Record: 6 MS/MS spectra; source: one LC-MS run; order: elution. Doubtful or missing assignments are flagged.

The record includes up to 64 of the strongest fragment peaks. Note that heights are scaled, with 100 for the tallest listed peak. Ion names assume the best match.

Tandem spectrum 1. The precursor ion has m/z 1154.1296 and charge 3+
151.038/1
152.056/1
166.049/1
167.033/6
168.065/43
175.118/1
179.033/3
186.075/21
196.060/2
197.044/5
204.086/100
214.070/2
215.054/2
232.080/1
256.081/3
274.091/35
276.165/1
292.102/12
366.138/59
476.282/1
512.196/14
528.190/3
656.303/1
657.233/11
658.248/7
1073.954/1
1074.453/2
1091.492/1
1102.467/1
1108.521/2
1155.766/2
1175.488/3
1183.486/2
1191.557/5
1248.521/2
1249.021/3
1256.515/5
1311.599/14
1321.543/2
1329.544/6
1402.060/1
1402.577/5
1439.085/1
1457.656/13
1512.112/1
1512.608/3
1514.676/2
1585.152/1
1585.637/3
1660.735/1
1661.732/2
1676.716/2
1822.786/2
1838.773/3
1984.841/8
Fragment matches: 168.07: ox HexNAc-2H2O | 175.12: y(1) | 186.08: ox HexNAc-H2O | 204.09: ox HexNAc | 274.09: ox NeuAc-H2O | 276.17: y(2) | 292.10: ox NeuAc | 366.14: ox HexHexNAc | 476.28: y(4) | 512.20: ox HexHexNAcFuc | 528.19: ox Hex2HexNAc | 656.30: Y1^2+ | 657.23: ox HexHexNAcNeuAc | 1108.52: Y0 | 1311.60: Y1 | 1457.66: Y1+Fuc | 1514.68: Y2 | 1660.74: Y2+Fuc | 1661.73: Y2+Fuc isotope | 1676.72: Y3 | 1838.77: Y4
Likeliest peptide: GC(cam)MAN(HexNAc4Hex5Fuc1NeuAc2)VTVTR picked at isotope +1
Assignment confidence: very likely, 90%
Theoretical neutral mass: 3458.3469 Da; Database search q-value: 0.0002

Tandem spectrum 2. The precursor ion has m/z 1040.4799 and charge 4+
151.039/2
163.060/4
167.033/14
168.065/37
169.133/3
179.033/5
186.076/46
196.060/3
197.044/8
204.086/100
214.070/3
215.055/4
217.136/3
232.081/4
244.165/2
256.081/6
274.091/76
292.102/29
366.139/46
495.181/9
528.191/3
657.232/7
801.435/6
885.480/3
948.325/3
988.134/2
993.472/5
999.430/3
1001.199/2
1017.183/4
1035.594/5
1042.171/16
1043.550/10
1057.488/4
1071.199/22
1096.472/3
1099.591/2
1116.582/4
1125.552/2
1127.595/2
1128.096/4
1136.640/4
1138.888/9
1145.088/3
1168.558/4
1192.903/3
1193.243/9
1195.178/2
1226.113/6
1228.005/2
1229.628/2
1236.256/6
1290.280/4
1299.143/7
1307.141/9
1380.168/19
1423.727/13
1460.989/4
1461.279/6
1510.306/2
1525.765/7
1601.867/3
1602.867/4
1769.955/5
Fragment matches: nothing assigned
Likeliest peptide: no peptide assigned

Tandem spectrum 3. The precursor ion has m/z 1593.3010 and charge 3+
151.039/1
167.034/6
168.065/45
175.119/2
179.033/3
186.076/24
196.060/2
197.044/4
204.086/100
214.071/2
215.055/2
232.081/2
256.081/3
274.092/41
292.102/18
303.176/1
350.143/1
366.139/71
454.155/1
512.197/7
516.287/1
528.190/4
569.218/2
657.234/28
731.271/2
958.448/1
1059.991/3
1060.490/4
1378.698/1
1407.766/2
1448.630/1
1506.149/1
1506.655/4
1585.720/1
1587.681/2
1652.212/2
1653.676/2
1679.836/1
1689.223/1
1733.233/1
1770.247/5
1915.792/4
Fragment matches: 168.07: ox HexNAc-2H2O | 175.12: y(1) | 186.08: ox HexNAc-H2O | 204.09: ox HexNAc | 274.09: ox NeuAc-H2O | 292.10: ox NeuAc | 303.18: y(2) | 366.14: ox HexHexNAc | 512.20: ox HexHexNAcFuc | 516.29: y(4) | 528.19: ox Hex2HexNAc | 657.23: ox HexHexNAcNeuAc | 958.45: Y0^2+ | 1059.99: Y1^2+ | 1060.49: Y1^2+ isotope
Likeliest peptide: QDQC(cam)IYNTTYLNVQR carrying about 2862 Da of N-glycan of unsettled composition
Assignment confidence: very likely, 90%

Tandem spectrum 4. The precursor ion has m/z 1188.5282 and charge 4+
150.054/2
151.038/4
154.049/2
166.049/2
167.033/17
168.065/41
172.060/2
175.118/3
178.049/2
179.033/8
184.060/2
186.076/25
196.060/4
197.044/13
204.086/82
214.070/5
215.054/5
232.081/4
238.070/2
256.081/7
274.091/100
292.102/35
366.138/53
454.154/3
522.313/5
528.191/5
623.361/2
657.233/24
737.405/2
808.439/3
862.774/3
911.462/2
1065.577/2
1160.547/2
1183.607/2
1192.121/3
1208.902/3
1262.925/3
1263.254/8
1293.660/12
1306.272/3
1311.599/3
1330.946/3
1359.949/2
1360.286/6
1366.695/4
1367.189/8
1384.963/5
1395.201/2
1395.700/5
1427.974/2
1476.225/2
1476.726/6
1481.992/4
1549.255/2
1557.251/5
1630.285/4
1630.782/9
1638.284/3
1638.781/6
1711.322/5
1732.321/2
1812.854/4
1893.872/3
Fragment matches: 168.07: ox HexNAc-2H2O | 175.12: y(1) | 186.08: ox HexNAc-H2O | 204.09: ox HexNAc | 274.09: ox NeuAc-H2O | 292.10: ox NeuAc | 366.14: ox HexHexNAc | 522.31: y(4) | 528.19: ox Hex2HexNAc | 623.36: y(5) | 657.23: ox HexHexNAcNeuAc | 737.41: y(6) | 808.44: y(7) | 862.77: Y1^3+ | 911.46: Y1+Fuc^3+ | 1065.58: y(10) | 1192.12: Y0^2+ | 1293.66: Y1^2+ | 1366.70: Y1+Fuc^2+ | 1367.19: Y1+Fuc^2+ isotope | 1395.20: Y2^2+ | 1395.70: Y2^2+ isotope | 1476.23: Y3^2+ | 1476.73: Y3^2+ isotope | 1557.25: Y4^2+ | 1638.28: Y5^2+ | 1638.78: Y5^2+ isotope
Likeliest peptide: LGLSFNSISAVDNGSLANTPHLR with an N-glycan of about 2368 Da, composition not settled
Assignment confidence: very likely, 90%

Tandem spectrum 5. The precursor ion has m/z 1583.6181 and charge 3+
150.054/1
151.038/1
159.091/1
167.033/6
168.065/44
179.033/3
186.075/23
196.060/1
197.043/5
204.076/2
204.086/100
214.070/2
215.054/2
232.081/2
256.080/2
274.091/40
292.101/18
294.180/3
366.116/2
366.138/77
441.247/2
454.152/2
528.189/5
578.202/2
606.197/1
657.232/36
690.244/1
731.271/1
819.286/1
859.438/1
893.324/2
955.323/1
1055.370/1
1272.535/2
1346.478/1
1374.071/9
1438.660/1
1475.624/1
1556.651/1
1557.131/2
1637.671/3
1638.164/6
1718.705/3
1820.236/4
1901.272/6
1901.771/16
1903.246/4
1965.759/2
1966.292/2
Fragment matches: 159.09: imm. W | 168.07: ox HexNAc-2H2O | 186.08: ox HexNAc-H2O | 204.09: ox HexNAc | 274.09: ox NeuAc-H2O | 292.10: ox NeuAc | 294.18: y(2) | 366.14: ox HexHexNAc | 441.25: y(3) | 528.19: ox Hex2HexNAc | 578.20: a(5) | 606.20: b(5) | 657.23: ox HexHexNAcNeuAc | 859.44: y(7) | 955.32: b(8) | 1272.54: Y0^2+ | 1374.07: Y1^2+ | 1475.62: Y2^2+ | 1556.65: Y3^2+ | 1637.67: Y4^2+ | 1638.16: Y4^2+ isotope | 1718.71: Y5^2+
Likeliest peptide: C(cam)SDGWSFDATTLDDN(HexNAc4Hex5NeuAc2)GTM(ox)LFFK
Assignment confidence: very likely, 90%
Theoretical neutral mass: 4747.8345 Da; Mass error: -0.4 ppm; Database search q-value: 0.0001

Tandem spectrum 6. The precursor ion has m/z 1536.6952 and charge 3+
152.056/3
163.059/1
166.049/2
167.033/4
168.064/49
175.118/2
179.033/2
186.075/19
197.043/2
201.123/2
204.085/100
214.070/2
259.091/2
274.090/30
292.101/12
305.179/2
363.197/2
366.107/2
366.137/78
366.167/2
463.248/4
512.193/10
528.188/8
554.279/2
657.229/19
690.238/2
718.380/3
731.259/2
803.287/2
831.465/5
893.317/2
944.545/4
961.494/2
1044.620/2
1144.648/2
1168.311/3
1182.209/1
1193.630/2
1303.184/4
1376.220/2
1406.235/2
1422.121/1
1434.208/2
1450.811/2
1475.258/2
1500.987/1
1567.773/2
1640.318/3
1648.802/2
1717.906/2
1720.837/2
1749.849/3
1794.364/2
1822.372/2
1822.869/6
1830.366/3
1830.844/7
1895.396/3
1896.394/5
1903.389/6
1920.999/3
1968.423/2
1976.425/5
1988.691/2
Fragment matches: 168.06: ox HexNAc-2H2O | 175.12: y(1) | 186.08: ox HexNAc-H2O | 201.12: b(2) | 204.09: ox HexNAc | 259.09: internal EE | 274.09: ox NeuAc-H2O | 292.10: ox NeuAc | 363.20: y(3) | 366.14: ox HexHexNAc | 512.19: ox HexHexNAcFuc | 528.19: ox Hex2HexNAc | 657.23: ox HexHexNAcNeuAc | 718.38: y(6) | 831.47: y(7) | 944.55: y(8) | 1144.65: y(10) | 1303.18: Y1^2+ | 1376.22: Y1+Fuc^2+ | 1717.91: y(16)
Likeliest peptide: LSLLEEPGNGTFTVILNQLTSR, glycosylated (about 2206 Da of glycan, composition uncertain)
Assignment confidence: very likely, 90%

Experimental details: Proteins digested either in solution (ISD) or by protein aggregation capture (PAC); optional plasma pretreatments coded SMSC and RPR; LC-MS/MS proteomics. The proteins underwent trypsin digestion. Fragmentation: HCD.